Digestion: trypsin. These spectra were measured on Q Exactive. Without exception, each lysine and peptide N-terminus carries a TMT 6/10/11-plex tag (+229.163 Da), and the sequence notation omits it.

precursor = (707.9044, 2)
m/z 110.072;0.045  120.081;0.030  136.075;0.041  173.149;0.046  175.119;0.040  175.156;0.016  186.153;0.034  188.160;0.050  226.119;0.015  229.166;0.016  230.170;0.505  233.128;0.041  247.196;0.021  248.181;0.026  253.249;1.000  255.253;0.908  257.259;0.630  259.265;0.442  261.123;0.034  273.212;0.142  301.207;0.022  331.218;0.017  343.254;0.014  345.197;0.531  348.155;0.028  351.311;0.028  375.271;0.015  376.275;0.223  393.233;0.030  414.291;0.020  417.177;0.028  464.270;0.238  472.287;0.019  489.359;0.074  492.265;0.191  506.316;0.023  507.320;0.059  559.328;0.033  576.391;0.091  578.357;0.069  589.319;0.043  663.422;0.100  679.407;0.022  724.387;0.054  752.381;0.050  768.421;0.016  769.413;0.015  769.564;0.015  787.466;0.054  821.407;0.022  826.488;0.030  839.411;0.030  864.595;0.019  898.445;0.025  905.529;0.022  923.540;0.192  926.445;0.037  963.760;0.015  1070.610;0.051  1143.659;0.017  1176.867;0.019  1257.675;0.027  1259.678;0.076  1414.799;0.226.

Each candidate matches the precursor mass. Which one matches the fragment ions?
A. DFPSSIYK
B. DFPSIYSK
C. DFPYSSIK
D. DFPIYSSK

Option C: DFPYSSIK. Matched b and y ion counts: 7 for A, 7 for B, 13 for C and 7 for D.

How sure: confident
Fragment ions: immonium F (120.08), immonium Y (136.08), cleaved tag (230.17), b1 (345.20), int PYS (348.16), y1 (376.28), a2 (464.27), y2 (489.36), b2 (492.27), y3 (576.39), b3 (589.32), y4 (663.42), a4 (724.39), b4 (752.38), b5-H2O (821.41), y5 (826.49), b5 (839.41), a6 (898.45), y6-H2O (905.53), y6 (923.54), b6 (926.45), y7 (1070.61), p (1414.80)